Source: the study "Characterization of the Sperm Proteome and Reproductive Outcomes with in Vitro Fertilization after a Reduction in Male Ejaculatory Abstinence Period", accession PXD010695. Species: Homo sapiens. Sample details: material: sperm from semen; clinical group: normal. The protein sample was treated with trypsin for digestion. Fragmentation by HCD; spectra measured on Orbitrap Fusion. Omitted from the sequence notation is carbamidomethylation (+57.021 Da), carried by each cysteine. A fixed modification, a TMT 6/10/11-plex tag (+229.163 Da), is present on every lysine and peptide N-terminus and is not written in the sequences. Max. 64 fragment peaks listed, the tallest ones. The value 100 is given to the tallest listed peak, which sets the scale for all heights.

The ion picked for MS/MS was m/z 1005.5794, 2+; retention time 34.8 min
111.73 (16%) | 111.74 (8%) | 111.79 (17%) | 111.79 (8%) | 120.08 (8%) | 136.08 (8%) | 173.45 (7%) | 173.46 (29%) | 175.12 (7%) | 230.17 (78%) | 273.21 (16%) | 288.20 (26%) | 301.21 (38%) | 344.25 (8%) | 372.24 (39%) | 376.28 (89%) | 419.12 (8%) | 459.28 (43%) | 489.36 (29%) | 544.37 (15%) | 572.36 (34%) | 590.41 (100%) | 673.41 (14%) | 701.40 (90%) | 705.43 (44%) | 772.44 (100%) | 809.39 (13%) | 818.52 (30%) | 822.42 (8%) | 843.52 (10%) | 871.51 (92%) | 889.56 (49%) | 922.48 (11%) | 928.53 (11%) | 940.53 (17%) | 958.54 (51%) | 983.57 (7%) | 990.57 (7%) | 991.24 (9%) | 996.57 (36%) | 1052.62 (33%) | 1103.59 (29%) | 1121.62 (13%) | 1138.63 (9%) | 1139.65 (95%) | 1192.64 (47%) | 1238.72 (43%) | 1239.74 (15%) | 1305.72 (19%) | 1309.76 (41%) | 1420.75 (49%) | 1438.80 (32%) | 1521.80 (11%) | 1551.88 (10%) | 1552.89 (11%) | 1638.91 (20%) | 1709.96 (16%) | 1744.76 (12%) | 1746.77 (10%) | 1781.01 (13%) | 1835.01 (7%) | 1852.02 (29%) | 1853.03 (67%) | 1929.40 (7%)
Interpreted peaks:
376.28 → y1
489.36 → y2
590.41 → y3
705.43 → y4
818.52 → y5
889.56 → y6
1052.62 → y7
1139.65 → y8
1238.72 → y9
1309.76 → y10
1438.80 → y11
1551.88 → y12
1638.91 → y13
1709.96 → y14
301.21 → b1
372.24 → b2
459.28 → b3
572.36 → b4
701.40 → b5
772.44 → b6
871.51 → b7
958.54 → b8
1192.64 → b10
1305.72 → b11
1420.75 → b12
1521.80 → b13
940.53 → b8-H2O
1103.59 → b9-H2O
273.21 → a1
344.25 → a2
544.37 → a4
673.41 → a5
843.52 → a7
996.57 → precursor-H2O 2+
136.08 → Imm-Y
230.17 → whole tag
1552.89 → y12 13C
Proposed sequence: AASLEAVSYAIDTLK
Probability correct: 0.99
PTMs: only the fixed ones; Formula: C85[13C]8H154N18[15N]2O28; Calculated mass: 2009.1451 Da; Share of listed intensity explained: 79%; Bond coverage: 14 of 14; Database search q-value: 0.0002; From protein: Molybdopterin synthase catalytic subunit (MOCS2, O96007); Species: Homo sapiens; Observed mass: 2009.144 Da; Residues whose order the peaks leave open: none